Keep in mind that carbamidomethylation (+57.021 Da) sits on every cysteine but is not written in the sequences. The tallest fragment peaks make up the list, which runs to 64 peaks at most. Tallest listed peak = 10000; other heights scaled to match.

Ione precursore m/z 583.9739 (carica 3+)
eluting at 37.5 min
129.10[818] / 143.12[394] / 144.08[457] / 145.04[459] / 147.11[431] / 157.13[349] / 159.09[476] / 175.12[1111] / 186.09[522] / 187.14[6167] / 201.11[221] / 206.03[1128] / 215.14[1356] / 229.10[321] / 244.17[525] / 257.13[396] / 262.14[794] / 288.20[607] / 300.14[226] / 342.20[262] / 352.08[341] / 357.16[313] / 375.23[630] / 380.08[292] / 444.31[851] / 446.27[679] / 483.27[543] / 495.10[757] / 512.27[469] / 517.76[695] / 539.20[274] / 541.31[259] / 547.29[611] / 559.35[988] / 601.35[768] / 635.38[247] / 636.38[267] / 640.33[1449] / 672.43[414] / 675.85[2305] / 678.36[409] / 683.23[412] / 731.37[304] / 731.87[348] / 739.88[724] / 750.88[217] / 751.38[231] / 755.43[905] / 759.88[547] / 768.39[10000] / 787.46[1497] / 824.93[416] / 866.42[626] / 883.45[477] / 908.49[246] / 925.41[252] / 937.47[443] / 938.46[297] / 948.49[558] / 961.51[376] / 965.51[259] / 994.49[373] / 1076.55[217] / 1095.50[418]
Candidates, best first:
1. TLGQAWQGYVSDIRR (99%)
Precursor error: +2.3 ppm
Matched intensity: 59%
Bonds covered: 9 of 14
Source protein: DNA fragmentation factor subunit beta (DFFB, O76075)
Protein positions: 73-87
Organism: Homo sapiens
Observed mass: 1748.900 Da
Annotated peaks:
| m/z | ion |
|---|---|
| 159.09 | imm. W |
| 175.12 | y1 |
| 186.09 | internal GQ |
| 187.14 | a2 |
| 215.14 | b2 |
| 244.17 | a3 |
| 257.13 | internal GQA |
| 444.31 | y3 |
| 483.27 | y8++ |
| 547.29 | y9++ |
| 640.33 | y10++ |
| 675.85 | y11++ |
| 731.37 | y12-NH3++ |
| 731.87 | y12-NH3++ isotope |
| 739.88 | y12++ |
| 759.88 | y13-NH3++ |
| 768.39 | y13++ |
| 824.93 | y14++ |
| 948.49 | y8-NH3 |
| 965.51 | y8 |
| 1076.55 | y9-NH3 |

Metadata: This one is from Homo sapiens. The spectra were recorded with HCD fragmentation.